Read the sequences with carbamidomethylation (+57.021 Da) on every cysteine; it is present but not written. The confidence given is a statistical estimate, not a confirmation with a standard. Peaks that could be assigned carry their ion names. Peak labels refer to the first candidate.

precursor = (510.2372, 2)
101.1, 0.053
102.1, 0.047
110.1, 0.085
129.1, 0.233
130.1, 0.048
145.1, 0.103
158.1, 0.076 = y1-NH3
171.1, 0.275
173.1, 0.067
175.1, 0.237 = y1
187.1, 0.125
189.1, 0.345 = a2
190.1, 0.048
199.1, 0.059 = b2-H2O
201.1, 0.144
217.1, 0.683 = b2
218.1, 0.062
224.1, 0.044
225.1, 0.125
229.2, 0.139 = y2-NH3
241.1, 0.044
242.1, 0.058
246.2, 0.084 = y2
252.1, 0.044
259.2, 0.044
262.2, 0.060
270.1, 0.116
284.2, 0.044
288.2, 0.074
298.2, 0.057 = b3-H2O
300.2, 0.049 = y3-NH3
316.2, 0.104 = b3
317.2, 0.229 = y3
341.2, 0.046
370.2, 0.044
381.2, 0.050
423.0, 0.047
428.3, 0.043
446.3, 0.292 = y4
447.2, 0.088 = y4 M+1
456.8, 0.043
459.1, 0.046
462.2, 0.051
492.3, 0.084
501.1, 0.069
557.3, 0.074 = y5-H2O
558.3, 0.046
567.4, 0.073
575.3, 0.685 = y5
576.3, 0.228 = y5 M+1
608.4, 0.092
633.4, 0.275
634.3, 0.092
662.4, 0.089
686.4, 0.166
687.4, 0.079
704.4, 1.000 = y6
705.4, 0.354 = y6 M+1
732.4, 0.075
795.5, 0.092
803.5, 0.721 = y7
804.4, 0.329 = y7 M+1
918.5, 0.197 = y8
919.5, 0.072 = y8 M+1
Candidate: TDVEEEAAR
Match probability: 0.99
Modified residues: none; Precursor mass error: +3.1 ppm; Explained intensity: 63%; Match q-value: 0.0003; Species: Trypanosoma brucei; Neutral mass: 1018.460 Da

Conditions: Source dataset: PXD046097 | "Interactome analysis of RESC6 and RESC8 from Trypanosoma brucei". The material is from Trypanosoma brucei. The sample: strain: procyclic form 29-13; material: mitochondrial extract; extract: streptavidin pulldown of biotinylated proteins; genotype: RESC6-TurboID, RESC14 RNAi. The digestion used trypsin. Which instrument and fragmentation? Orbitrap Fusion Lumos and HCD. Fragments were measured at unit resolution, so match them within 0.5 m/z.